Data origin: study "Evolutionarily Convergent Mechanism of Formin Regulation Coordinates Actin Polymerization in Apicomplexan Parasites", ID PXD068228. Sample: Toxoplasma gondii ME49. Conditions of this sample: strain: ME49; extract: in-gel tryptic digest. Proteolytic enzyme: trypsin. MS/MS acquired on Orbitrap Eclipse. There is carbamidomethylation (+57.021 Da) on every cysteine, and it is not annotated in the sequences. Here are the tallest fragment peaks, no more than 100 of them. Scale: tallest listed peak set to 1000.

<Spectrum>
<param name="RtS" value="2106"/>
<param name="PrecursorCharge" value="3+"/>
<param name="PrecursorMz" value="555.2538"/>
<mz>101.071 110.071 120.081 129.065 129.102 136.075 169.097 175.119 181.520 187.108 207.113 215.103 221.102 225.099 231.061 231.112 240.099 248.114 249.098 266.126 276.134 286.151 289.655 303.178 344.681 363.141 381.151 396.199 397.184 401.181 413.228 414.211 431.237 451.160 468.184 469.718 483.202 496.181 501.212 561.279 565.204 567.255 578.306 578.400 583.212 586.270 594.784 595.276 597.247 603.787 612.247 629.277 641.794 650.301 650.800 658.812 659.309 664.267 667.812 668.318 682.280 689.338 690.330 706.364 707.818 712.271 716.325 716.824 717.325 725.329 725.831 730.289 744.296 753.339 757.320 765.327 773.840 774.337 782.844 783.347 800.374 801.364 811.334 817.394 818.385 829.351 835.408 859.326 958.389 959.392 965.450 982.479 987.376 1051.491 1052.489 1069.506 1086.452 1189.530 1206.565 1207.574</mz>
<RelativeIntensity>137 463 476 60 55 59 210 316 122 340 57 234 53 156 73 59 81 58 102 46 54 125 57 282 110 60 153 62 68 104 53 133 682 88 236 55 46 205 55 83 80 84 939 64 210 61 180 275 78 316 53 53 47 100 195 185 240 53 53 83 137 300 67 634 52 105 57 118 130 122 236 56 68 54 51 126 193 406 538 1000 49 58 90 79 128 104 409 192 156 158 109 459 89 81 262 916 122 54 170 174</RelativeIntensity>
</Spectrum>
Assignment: VDDQHSFEQFQQR, probability 99%
Modifications: none | Cleavages seen: 12 of 12 | Protein: Sin3-associated polypeptide SAP18 (SAP18, S8F3I3) | Protein positions: 504-516 | Protein's organism: Toxoplasma gondii | Stretches of unproven order: none
What each peak is:
101.071 → immonium Q
110.071 → immonium H
120.081 → immonium F
175.119 → y1
187.108 → a2
215.103 → b2
225.099 → internal-HS
231.061 → internal-DD
266.126 → internal-QH
276.134 → internal-QF
286.151 → y2-17
289.655 → y4^2
303.178 → y2
381.151 → internal-DQH
413.228 → y3-18
414.211 → y3-17
431.237 → y3
468.184 → internal-DQHS
496.181 → internal-DDQH
501.212 → internal-HSFE
561.279 → y4-17
578.306 → y4
594.784 → y9-18^2
595.276 → y9-17^2
603.787 → y9^2
658.812 → y10-18^2
659.309 → y10-17^2
664.267 → b6-18
667.812 → y10^2
668.318 → y10^2 isotope
682.280 → b6
689.338 → y5-17
706.364 → y5
716.325 → y11-18^2
725.329 → y11^2
773.840 → y12-18^2
774.337 → y12-17^2
782.844 → y12^2
783.347 → y12^2 isotope
811.334 → b7-18
817.394 → y6-18
818.385 → y6-17
829.351 → b7
835.408 → y6
958.389 → b8
959.392 → b8 isotope
965.450 → y7-17
982.479 → y7
1051.491 → y8-18
1052.489 → y8-17
1069.506 → y8
1086.452 → b9
1189.530 → y9-17
1206.565 → y9
1207.574 → y9 isotope